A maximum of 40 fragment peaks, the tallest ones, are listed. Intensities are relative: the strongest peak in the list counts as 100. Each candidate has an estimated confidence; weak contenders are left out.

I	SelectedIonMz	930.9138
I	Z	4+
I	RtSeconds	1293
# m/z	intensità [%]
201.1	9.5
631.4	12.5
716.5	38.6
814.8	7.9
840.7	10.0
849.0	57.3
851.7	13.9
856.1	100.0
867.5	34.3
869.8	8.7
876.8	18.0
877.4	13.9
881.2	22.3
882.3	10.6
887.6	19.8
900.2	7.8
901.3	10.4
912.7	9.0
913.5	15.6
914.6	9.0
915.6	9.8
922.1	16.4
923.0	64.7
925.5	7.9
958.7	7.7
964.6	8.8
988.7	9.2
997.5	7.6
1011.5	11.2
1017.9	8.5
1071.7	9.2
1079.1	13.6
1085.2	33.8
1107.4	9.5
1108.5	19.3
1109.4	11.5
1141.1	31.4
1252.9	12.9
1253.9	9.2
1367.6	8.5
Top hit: EATPASDSASASAAGSSHSESESAAAAAHQEAPSHEAQK
Estimated probability: 60%
Neutral mass: 3719.626 Da
Fragment matches: b2 at 201.1, y11++ at 631.4, y8 at 867.5, b10-NH3 at 900.2, b20++ at 901.3, y30+++ at 964.6, y10-NH3 at 1107.4, y35+++ at 1108.5, y25++ at 1252.9

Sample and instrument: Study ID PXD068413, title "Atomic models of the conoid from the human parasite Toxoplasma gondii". The sample analysed here came from Toxoplasma gondii. Digestion protease: trypsin. Source instrument: Orbitrap Eclipse. Fragment masses are of low resolution, good to about 0.5 m/z.